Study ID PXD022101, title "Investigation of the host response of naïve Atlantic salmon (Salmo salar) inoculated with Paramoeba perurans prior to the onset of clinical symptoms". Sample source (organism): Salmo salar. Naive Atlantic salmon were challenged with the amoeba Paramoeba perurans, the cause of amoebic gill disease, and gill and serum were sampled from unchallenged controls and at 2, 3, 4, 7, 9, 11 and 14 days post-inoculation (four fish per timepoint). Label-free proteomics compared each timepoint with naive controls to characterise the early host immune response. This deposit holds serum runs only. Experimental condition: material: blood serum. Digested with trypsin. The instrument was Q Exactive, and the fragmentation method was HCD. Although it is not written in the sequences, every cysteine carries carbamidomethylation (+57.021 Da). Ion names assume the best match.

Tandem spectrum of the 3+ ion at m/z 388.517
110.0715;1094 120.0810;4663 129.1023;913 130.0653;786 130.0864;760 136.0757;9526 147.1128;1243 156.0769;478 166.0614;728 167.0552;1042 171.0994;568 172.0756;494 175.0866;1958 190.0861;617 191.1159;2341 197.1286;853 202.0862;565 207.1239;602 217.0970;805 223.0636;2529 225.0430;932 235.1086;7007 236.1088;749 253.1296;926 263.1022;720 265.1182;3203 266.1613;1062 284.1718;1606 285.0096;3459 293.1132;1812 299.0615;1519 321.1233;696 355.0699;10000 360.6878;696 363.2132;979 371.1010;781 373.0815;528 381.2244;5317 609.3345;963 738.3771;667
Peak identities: 147.11 [y1], 284.17 [y2], 381.22 [y3], 191.12 [y3^2+], 609.33 [y5], 738.38 [y6], 263.10 [b2], 129.10 [y1-H2O], 130.09 [y1-NH3], 266.16 [y2-H2O], 363.21 [y3-H2O], 360.69 [y6-H2O^2+], 235.11 [a2], 265.12 [YE-CO internal], 293.11 [YE internal], 110.07 [Imm-H], 120.08 [Imm-F], 136.08 [Imm-Y]
Top candidate: DFYELDPHK
Posterior probability: 99%
Molecular formula: C54H74N12O17
Explained intensity: 59%
Cleavages seen: 6 of 8
Protein: Alpha-1,4 glucan phosphorylase (pygma, A0A1S3L2W8)
Protein positions: 471-479
Protein's organism: Salmo salar
Observed mass: 1162.529 Da